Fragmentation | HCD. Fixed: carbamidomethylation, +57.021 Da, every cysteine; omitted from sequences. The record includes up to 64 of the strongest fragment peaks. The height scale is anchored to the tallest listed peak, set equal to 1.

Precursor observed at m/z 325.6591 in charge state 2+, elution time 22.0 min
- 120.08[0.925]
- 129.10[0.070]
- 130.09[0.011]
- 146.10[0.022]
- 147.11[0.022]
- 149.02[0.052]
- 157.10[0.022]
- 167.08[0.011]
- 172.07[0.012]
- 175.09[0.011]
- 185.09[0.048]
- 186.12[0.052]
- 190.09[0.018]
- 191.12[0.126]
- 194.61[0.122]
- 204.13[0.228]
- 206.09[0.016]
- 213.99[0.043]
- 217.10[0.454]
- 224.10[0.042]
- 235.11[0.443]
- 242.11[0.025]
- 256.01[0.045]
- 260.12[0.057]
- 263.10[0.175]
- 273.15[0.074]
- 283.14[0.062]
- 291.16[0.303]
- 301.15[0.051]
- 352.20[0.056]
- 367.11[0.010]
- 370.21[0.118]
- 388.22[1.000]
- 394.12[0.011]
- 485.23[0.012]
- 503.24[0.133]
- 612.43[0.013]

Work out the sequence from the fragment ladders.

The 2+ precursor at m/z 325.6591 corresponds to a neutral mass of 649.304 Da.

From a start of water plus a proton (19.018), the y ions read from the C-terminal end:
y1 147.11: +128.09 = K
y2 204.13: +57.02 = G
y3 291.16: +87.03 = S
y4 388.22: +97.06 = P
y5 503.24: +115.02 = D
Interval from the last y ion to the full peptide (MH+): 147.07 = F

Match = FDPSGK, mass (calc.) = 649.307 Da.

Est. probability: 0.99
Assigned peaks:
immonium F 120.08
y1-18 129.10
y1-17 130.09
y1 147.11
internal-PS-28 157.10
internal-PS-18 167.08
internal-PS 185.09
y2-18 186.12
y4(2+) 194.61
y2 204.13
internal-PSG-18 224.10
a2 235.11
internal-PSG 242.11
b2 263.10
y3-18 273.15
y3 291.16
y4-18 370.21
y4 388.22
y5-18 485.23
y5 503.24